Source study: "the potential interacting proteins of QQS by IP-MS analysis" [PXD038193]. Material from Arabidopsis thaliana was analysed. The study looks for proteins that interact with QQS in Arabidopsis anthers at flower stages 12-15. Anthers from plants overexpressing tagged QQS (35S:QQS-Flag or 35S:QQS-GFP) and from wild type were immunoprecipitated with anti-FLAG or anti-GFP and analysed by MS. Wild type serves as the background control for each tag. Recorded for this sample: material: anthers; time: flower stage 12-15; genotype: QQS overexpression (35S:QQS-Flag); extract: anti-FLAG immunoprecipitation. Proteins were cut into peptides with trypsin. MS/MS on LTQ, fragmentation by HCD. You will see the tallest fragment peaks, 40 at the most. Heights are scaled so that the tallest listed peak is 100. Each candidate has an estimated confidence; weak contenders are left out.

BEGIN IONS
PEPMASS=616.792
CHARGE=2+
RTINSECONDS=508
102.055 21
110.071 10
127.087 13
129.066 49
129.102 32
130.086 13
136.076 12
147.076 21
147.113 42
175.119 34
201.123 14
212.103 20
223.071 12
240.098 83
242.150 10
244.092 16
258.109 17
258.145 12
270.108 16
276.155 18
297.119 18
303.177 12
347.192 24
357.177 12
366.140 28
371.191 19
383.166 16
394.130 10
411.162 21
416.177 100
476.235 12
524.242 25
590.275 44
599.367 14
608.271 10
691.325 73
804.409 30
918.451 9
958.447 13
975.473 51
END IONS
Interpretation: EQGNLTNEAEK, very high
Modifications: none; Elemental formula: C49H81N15O22; Matched intensity: 68%; Cleavages seen: 9 of 10; Precursor neutral mass: 1231.569 Da
Fragment ions:
m/z 102.055: a1
m/z 129.102: y1-H2O
m/z 130.086: y1-NH3
m/z 147.113: y1
m/z 240.098: b2-H2O
m/z 244.092: int NE
m/z 258.109: b2
m/z 258.145: y2-H2O
m/z 276.155: y2
m/z 297.119: b3-H2O
m/z 347.192: y3
m/z 411.162: b4-H2O
m/z 416.177: int TNEA
m/z 476.235: y4
m/z 524.242: b5-H2O
m/z 590.275: y5
m/z 608.271: prec-NH3^2
m/z 691.325: y6
m/z 804.409: y7
m/z 918.451: y8
m/z 958.447: y9-NH3
m/z 975.473: y9